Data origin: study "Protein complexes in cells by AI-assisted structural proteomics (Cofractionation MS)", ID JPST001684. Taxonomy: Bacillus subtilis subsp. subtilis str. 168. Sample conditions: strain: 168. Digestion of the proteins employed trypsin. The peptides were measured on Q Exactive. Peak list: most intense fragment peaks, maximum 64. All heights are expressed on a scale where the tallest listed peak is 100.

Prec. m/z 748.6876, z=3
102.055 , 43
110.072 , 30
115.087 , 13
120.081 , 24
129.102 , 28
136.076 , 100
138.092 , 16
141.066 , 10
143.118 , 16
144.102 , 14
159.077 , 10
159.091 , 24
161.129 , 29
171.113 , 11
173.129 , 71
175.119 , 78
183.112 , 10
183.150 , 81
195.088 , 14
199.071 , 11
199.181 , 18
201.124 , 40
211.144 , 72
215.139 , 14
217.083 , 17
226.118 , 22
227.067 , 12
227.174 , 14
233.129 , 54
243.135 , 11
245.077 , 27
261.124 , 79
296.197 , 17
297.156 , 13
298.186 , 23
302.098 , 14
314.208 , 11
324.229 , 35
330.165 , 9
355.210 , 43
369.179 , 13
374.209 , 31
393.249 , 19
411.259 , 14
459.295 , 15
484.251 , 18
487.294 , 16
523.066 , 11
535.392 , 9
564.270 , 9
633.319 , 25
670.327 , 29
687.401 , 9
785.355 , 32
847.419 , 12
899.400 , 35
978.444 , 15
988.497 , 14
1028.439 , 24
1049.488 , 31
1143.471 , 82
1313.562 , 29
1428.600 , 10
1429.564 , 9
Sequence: unknown
Measured neutral mass: 2243.041 Da